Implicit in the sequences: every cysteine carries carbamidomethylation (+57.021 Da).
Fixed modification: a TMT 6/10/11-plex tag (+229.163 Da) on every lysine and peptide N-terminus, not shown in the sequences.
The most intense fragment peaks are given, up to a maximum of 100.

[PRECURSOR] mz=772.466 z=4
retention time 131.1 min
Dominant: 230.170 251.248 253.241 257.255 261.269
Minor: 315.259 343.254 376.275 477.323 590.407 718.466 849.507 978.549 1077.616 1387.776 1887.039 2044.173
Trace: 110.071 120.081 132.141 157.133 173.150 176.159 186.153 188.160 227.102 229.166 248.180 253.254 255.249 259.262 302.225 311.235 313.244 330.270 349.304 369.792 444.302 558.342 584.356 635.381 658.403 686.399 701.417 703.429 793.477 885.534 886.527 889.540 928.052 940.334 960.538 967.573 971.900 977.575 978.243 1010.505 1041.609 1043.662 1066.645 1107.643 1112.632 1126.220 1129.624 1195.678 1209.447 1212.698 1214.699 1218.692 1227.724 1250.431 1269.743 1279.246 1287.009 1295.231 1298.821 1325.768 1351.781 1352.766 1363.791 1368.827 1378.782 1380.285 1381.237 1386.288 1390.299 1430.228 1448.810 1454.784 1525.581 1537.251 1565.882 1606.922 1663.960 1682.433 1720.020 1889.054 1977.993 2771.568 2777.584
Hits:
#1 ITNQKPEVLGNKVEMQLTK	0.99
PTMs: only the fixed ones | Chemical formula: C126[13C]16H244N30[15N]4O38S | Monoisotopic mass: 3085.8345 Da | Intensity explained: 30% | Protein: Tropomodulin (MGAL_10B039014, A0A8B6EPT1) | Location: 296-314 | Taxon: Mytilus galloprovincialis
What each peak is:
230.17  intact tag
978.55  y6
376.28  y1
849.51  y5
477.32  y2
590.41  y3
315.26  a1
2044.17  y14
343.25  b1
718.47  y4
1077.62  y7
1043.66  b5
686.40  b4
701.42  internal-TNQK
1368.83  b8
558.34  b3
444.30  b2
635.38  b7²⁺
960.54  y6-H2O
1363.79  y18-H2O²⁺
584.36  internal-KPE

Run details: The material is from Mytilus galloprovincialis. The sample: run type: fraction series; material: gills; mixed conditions: control, solvent control (acetone) and TDCPP 10 µg/L at 7 and 28 days; extract: high pH reversed-phase peptide fraction; fraction: fraction 7. Proteolytic enzyme: trypsin. Instrument used: LTQ Orbitrap Elite.